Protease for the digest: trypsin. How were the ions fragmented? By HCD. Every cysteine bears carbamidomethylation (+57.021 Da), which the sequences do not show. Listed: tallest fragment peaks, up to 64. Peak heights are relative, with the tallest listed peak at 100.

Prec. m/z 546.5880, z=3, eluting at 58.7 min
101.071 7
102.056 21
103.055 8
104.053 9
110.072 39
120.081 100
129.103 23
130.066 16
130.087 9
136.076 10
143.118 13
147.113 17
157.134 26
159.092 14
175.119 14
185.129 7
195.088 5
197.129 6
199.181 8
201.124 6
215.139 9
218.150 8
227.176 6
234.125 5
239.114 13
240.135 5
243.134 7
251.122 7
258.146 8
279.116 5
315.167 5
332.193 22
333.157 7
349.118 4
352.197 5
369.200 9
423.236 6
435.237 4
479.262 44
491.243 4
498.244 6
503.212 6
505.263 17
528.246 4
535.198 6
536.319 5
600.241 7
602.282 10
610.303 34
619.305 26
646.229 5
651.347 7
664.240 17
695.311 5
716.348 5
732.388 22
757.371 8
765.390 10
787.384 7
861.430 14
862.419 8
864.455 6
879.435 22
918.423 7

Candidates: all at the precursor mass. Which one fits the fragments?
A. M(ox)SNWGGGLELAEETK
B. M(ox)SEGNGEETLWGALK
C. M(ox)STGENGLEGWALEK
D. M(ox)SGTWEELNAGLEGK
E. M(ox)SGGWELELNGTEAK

E, i.e. M(ox)SGGWELELNGTEAK.

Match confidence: almost certain
Assignments:
147.113: y1
218.150: y2
505.263: y5
619.305: y6
732.388: y7
861.430: y8
349.118: b4
535.198: b5
664.240: b6
129.103: y1-H2O
130.087: y1-NH3
201.124: y2-NH3
602.282: y6-NH3
600.241: b6-CH4SO
646.229: b6-H2O
102.056: immonium E
104.053: immonium M
159.092: immonium W